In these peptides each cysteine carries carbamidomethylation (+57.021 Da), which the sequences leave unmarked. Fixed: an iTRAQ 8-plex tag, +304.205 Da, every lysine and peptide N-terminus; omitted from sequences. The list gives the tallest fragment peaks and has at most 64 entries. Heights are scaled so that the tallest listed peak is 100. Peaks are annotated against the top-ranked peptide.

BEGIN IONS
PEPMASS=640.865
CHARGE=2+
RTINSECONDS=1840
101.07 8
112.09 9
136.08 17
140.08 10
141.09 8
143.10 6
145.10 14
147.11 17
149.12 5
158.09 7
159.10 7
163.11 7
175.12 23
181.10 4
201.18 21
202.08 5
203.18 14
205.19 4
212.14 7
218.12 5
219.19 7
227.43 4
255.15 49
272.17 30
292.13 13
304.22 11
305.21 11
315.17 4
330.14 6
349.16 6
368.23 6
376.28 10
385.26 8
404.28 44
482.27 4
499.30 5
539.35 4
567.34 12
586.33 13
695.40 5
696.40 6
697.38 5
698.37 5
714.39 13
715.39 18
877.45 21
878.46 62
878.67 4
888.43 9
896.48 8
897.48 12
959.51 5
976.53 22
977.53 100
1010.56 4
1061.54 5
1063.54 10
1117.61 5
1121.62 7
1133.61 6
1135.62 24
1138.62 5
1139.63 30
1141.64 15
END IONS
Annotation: 175.12 = y1+; 272.17 = y2+; 385.26 = y3+; 499.30 = y4+; 586.33 = y5+; 714.39 = y6+; 877.45 = y7+; 404.28 = b1+; 567.34 = b2+; 695.40 = b3+; 896.48 = b5+; 158.09 = y1-NH3+; 255.15 = y2-NH3+; 368.23 = y3-NH3+; 482.27 = y4-NH3+; 697.38 = y6-NH3+; 878.46 = b5-H2O+; 376.28 = a1+; 539.35 = a2+; 202.08 = internal SN; 292.13 = internal YQ; 315.17 = internal SNL; 330.14 = internal QSN; 101.07 = imm(Q); 112.09 = imm(R-NH3); 136.08 = imm(Y)
Leading candidate: VYQSNLPR
Assignment confidence: very strong, 99%
PTMs: only the fixed ones
Calculated mass: 1279.7191 Da
Bonds covered: 7 of 7
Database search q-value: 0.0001
Residues whose order the peaks leave open: none

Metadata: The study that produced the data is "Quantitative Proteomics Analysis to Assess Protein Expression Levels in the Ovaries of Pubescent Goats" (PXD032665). Derived from Capra hircus. Experimental condition: strain: Anhui white goat; material: ovary; itraq mix: prepubertal and pubertal ovaries. Proteolysis was carried out with trypsin. Mass spectrometer: Q Exactive HF.